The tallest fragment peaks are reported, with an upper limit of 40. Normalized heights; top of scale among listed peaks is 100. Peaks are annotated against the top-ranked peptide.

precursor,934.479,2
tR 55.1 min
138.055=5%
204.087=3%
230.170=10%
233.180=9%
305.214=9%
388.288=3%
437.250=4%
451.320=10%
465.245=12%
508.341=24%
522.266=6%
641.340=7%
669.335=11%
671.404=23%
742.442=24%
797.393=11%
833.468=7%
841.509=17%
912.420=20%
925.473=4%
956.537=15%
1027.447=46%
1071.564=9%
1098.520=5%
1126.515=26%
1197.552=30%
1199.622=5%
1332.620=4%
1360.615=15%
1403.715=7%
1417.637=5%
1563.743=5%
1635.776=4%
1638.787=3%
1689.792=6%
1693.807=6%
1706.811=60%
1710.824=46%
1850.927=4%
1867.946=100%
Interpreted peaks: precursor (1867.946) | b(6) (1027.447) | b(8) (1197.552) | b(7) (1126.515) | y(2) (508.341) | y(4) (742.442) | y(3) (671.404) | b(5) (912.420) | y(5) (841.509) | b(9) (1360.615) | y(6) (956.537) | b(1) (465.245) | b(4) (797.393) | b(3) (669.335) | y(1) (451.320) | intact tag (305.214) | y(7) (1071.564) | y(10) (1403.715) | a(3) (641.340) | b(2) (522.266) | y(8) (1199.622) | b(10) (1417.637) | a(7) (1098.520) | a(9) (1332.620) | precursor-H2O 2+ (925.473) | a(1) (437.250)
Putative peptide: (+304.21)-C(+57.02)GFQDDVAYGK(+304.21) (confidence 0.99)
Mods: a TMTpro tag on the N-terminus, carbamidomethylation on C1 and a TMTpro tag on K11; Chemical formula: C70[13C]14H128N16[15N]4O25S; Intensity explained: 72%; Observed mass: 1866.943 Da; Stretches of unproven order: none

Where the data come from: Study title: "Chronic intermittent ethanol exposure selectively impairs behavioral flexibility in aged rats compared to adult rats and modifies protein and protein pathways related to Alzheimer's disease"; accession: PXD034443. The sample originates from Rattus norvegicus. Digestion: trypsin. Measured on Q Exactive HF.